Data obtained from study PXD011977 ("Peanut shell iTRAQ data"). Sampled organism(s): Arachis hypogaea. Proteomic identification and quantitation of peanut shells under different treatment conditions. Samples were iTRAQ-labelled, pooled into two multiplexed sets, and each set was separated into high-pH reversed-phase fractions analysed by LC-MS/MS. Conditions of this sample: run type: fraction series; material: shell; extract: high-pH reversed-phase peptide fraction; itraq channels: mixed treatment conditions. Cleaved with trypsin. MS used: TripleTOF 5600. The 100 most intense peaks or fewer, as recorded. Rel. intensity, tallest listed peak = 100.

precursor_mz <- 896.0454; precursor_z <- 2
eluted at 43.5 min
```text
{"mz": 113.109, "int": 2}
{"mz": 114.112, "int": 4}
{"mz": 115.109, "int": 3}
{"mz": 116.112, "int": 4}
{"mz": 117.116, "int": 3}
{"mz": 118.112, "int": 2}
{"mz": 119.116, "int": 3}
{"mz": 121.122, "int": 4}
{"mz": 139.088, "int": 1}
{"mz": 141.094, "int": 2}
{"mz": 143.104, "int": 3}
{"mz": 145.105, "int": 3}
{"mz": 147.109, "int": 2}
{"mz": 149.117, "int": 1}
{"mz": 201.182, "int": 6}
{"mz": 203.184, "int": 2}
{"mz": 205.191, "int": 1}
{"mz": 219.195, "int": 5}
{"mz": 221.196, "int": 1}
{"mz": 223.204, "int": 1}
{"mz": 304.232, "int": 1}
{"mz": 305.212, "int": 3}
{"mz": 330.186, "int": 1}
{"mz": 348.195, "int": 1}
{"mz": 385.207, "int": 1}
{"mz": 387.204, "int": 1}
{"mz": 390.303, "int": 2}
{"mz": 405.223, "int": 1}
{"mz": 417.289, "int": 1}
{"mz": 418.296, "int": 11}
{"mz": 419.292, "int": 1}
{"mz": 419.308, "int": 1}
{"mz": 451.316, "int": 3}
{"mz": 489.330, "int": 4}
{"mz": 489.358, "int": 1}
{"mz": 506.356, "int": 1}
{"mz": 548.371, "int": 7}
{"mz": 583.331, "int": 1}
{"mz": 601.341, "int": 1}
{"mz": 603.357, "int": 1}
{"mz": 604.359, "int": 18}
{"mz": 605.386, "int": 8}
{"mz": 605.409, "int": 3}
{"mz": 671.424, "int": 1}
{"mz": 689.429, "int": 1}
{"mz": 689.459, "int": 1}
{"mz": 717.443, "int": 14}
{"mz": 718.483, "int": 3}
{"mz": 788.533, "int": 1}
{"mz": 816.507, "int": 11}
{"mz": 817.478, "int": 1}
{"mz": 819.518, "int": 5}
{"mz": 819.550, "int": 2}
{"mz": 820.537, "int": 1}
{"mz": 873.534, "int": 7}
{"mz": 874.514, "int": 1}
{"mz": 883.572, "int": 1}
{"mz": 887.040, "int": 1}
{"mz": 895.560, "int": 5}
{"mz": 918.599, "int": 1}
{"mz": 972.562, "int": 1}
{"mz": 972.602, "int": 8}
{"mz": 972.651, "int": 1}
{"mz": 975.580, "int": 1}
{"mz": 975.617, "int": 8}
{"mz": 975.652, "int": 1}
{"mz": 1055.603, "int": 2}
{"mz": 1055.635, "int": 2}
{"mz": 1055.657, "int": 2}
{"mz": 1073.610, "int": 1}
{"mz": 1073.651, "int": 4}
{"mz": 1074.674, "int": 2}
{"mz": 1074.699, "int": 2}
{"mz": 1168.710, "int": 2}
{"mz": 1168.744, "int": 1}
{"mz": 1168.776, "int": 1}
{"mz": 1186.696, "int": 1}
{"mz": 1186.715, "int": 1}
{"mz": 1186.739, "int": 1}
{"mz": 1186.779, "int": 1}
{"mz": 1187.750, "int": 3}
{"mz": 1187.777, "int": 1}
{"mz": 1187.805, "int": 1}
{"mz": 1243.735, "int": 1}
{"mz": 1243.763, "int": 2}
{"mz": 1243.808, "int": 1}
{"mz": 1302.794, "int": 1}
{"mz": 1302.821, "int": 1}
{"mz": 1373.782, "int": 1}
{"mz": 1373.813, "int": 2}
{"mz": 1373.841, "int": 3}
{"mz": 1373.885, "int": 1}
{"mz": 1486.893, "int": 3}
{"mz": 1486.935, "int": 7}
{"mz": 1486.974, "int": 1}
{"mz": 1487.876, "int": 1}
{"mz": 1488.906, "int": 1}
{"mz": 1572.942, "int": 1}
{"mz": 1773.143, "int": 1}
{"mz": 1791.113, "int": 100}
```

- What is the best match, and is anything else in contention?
  [+304.2054]-LADLVGVTLGPK[+304.2054] (99%)

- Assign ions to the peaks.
  451.316 (y1); 548.371 (y2); 605.386 (y3); 718.483 (y4); 819.518 (y5); 918.599 (y6); 975.617 (y7); 1074.674 (y8); 1187.777 (y9); 1302.794 (y10); 1373.841 (y11); 418.296 (b1); 489.330 (b2); 604.359 (b3); 717.443 (b4); 816.507 (b5); 873.534 (b6); 972.602 (b7); 1073.651 (b8); 1186.739 (b9); 1243.763 (b10); 1055.635 (b8-H2O); 1168.710 (b9-H2O); 390.303 (a1); 689.459 (a4); 887.040 (p-H2O 2+); 1791.113 (p); 385.207 (DLVG internal); 305.212 (intact tag); 113.109 (tag reporter); 114.112 (tag reporter); 115.109 (tag reporter); 116.112 (tag reporter); 117.116 (tag reporter); 118.112 (tag reporter); 119.116 (tag reporter); 121.122 (tag reporter); 419.292 (b1 iso1)

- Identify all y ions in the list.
  y1, y2, y3, y4, y5, y6, y7, y8, y9, y10 and y11.

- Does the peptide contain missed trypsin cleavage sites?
  No site was missed.

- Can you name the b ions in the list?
  b1, b2, b3, b4, b5, b6, b7, b8, b9 and b10.

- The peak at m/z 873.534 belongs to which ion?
  The peak at m/z 873.534 is b6: the first 6 residues (LADLVG), charge 1+.